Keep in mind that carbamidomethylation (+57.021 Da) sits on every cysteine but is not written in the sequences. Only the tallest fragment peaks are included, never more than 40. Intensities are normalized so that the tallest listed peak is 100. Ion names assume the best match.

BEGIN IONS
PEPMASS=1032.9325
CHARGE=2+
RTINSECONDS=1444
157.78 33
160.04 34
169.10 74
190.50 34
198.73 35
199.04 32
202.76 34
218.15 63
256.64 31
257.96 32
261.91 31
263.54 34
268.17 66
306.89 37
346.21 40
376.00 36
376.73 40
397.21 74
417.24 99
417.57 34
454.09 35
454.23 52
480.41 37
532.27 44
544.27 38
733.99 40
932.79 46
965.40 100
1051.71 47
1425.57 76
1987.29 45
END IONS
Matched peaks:
m/z 965.40: y9
m/z 417.24: y4
m/z 1425.57: y13
m/z 169.10: b2
m/z 397.21: b4
m/z 268.17: b3
m/z 218.15: y2
m/z 454.23: int. PVEQ
m/z 532.27: y5
m/z 346.21: y3
Putative IDs:
1. APVEQDGM(ox)QQGSCEDAQAK [99%]
Chemical formula: C80H129N25O35S2
Monoisotopic mass: 2063.8524 Da
Precursor mass error: -1.0 ppm
Explained intensity: 47%
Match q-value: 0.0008
Source protein: Fetuin B (LOC115591718, A0A671VS13)
Peptide ends: one end was not made by the enzyme

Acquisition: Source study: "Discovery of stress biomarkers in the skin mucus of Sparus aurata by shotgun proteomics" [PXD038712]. Species of origin: Sparus aurata. Sample conditions: material: skin mucus; treatment: hypoxia. The proteins underwent trypsin digestion. The mass spectrometer was Q Exactive.